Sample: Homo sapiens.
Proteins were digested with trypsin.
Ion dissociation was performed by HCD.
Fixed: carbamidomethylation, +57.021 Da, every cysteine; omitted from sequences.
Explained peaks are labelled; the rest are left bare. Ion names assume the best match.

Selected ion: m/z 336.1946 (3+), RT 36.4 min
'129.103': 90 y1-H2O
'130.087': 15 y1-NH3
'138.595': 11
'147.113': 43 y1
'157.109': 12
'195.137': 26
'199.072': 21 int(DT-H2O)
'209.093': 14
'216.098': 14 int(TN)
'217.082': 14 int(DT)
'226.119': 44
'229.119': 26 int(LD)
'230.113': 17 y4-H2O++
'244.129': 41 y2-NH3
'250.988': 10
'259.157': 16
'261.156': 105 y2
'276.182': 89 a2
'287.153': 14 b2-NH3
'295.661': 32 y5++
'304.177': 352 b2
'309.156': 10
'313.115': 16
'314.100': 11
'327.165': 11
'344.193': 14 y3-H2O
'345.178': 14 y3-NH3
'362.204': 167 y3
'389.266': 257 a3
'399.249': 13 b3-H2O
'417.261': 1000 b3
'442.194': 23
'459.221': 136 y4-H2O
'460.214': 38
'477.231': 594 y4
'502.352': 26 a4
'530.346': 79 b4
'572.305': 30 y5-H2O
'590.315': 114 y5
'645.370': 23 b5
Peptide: RFLLDTNK (99%)
Modified residues: none
Formula: C45H75N13O13
Monoisotopic mass: 1005.5607 Da
Intensity explained: 93%
Protein: DNA replication licensing factor MCM6 (MCM6, Q14566)
Position in protein: 190-197
Taxon: Homo sapiens